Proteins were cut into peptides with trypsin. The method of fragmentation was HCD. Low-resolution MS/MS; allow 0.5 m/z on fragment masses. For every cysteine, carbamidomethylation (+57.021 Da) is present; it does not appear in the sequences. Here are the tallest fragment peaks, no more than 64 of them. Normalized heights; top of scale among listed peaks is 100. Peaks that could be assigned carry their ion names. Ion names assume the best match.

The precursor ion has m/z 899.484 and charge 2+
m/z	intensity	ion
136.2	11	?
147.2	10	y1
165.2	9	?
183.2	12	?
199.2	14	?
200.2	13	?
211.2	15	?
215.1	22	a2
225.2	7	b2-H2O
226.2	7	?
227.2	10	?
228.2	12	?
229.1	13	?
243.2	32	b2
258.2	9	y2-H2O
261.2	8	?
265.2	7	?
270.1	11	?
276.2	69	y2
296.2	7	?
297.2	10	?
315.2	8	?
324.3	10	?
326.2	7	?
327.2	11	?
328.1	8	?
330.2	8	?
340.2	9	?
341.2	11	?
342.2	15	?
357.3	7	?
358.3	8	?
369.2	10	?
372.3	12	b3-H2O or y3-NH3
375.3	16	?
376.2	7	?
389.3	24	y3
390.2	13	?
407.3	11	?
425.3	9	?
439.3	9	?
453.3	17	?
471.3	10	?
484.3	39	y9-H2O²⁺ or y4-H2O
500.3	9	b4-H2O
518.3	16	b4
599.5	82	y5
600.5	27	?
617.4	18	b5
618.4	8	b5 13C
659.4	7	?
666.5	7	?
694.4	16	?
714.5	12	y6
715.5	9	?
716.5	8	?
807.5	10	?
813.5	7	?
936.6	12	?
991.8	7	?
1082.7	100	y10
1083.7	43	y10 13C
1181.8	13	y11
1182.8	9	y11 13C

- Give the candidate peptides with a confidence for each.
  ELFQVVPGDVDPLLEK (0.99)

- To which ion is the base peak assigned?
  At m/z 1082.7: y10, corresponding to the last 10 residues (PGDVDPLLEK), charge 1+.

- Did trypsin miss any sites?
  No missed sites.

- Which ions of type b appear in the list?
  b2, b4 and b5.